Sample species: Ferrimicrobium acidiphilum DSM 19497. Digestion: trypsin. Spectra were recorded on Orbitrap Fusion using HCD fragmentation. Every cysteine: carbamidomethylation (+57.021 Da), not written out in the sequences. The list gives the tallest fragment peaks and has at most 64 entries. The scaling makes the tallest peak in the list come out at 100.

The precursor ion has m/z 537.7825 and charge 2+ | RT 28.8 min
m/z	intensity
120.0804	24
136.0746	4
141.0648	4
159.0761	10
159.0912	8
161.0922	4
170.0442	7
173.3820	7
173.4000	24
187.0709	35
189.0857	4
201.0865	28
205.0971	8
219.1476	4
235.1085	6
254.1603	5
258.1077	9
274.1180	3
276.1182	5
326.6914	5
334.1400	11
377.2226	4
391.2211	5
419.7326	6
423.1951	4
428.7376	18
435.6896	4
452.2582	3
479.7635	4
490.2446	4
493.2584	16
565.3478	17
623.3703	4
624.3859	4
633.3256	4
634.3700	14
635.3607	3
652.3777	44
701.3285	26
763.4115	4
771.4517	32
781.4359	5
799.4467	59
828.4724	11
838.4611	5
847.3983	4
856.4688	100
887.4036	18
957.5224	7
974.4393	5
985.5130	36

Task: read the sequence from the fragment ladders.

The precursor ion (m/z 537.7825, charge 2+) has a neutral mass of 1073.550 Da.

Beginning at a proton (1.007), read the b ions from the N-terminus:
b2 254.1603: +253.1530 = a gap, perhaps P + R
b4 452.2582: +198.0979 = a gap, perhaps P + T
b5 565.3478: +113.0896 = L/I
b6 652.3777: +87.0299 = S
b7 799.4467: +147.0690 = F
b8 856.4688: +57.0221 = G
b9 985.5130: +129.0442 = E
Spacing between the final b ion and MH+ minus water: 71.03 = A

Sequence with mass gaps: [gap 253.1530][gap 198.0979]LSFGEA. Read L as L or I.

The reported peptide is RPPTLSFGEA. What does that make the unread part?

Gap 253.1530 -> RP (253.154)
Gap 198.0979 -> PT (198.100)
The peptide's calculated mass is 1073.551 Da.

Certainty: 99%
Peaks accounted for: 120.0804 immonium F; 159.0761 internal GE-CO; 187.0709 internal GE; 201.0865 y2-H2O; 205.0971 internal FG; 235.1085 internal SF; 254.1603 b2; 258.1077 y3-H2O; 276.1182 y3; 326.6914 b6++; 334.1400 internal FGE; 391.2211 b7-H2O++; 419.7326 b8-H2O++; 423.1951 y4; 428.7376 b8++; 452.2582 b4; 493.2584 b9++; 565.3478 b5; 624.3859 a6; 634.3700 b6-H2O; 635.3607 b6-NH3; 652.3777 b6; 771.4517 a7; 781.4359 b7-H2O; 799.4467 b7; 828.4724 a8; 838.4611 b8-H2O; 856.4688 b8; 985.5130 b9